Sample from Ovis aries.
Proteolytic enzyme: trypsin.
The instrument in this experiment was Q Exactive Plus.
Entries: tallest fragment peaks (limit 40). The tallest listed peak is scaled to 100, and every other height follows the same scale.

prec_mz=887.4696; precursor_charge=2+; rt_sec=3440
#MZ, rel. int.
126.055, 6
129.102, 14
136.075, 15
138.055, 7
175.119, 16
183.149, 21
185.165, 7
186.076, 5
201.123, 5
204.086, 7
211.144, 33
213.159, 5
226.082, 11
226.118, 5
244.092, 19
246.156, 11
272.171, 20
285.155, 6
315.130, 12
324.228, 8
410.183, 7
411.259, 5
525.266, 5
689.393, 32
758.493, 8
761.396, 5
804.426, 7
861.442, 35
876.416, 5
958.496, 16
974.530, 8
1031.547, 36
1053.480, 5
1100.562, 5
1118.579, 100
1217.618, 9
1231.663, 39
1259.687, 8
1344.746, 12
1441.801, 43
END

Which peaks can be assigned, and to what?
{"y1": 175.119, "int PL-CO": 183.149, "int VL-CO": 185.165, "int IS": 201.123, "int PL": 211.144, "int VL": 213.159, "b3-H2O": 244.092, "b4-H2O": 315.130, "int PLI": 324.228, "int PLIS": 411.259, "b6-H2O": 525.266, "y6": 689.393, "y7": 804.426, "y8": 861.442, "y9": 974.530, "y10": 1031.547, "y11-H2O": 1100.562, "y11": 1118.579, "y12": 1231.663, "y13": 1344.746, "y14": 1441.801}

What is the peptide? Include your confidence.
SSSAPLISGLGDSSQVLR (confidence 0.99)

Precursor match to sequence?
The error is -1.2 ppm, given a calculated m/z of 887.4707.

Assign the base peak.
m/z 1118.579 corresponds to y11, i.e. the last 11 residues (SGLGDSSQVLR), charge 1+.